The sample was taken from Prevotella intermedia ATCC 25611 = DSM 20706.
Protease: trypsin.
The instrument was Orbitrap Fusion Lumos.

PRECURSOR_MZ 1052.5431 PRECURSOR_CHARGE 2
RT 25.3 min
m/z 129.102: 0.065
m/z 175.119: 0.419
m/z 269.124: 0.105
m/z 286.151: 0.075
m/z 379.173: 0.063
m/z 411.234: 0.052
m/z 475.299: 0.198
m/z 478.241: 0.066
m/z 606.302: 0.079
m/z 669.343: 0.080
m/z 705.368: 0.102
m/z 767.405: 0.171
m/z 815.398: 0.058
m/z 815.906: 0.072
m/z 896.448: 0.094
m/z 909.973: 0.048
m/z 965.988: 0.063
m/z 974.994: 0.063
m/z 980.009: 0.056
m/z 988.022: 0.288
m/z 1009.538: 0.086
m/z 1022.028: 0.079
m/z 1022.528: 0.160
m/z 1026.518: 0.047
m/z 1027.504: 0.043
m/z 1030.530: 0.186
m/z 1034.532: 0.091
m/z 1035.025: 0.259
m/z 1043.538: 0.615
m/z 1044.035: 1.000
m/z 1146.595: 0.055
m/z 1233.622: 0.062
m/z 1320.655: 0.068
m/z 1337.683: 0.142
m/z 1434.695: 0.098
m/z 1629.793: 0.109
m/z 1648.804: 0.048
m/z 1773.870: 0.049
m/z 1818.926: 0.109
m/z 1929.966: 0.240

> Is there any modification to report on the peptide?
Negative.

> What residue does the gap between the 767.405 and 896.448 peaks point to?
Measured gap 129.043 versus residue mass 129.043: a match to glutamate (E).

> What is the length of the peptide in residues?
It contains 18 residues.

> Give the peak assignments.
175.12 [y1]; 475.30 [y4]; 767.41 [y6]; 896.45 [y7]; 1009.54 [y8]; 1146.60 [y9]; 1233.62 [y10]; 1320.66 [y11]; 1434.70 [y12]; 1818.93 [y16]; 909.97 [y16^2]; 988.02 [y17^2]; 286.15 [b2]; 1337.68 [b12]; 669.34 [b12^2]; 1629.79 [b14]; 815.40 [b14^2]; 1929.97 [b17]; 815.91 [y14-H2O^2]; 269.12 [b2-NH3]; 1043.54 [prec-H2O^2]; 1044.04 [prec-NH3^2]

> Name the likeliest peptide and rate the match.
ERGITINSSHIEYETAKR (99%)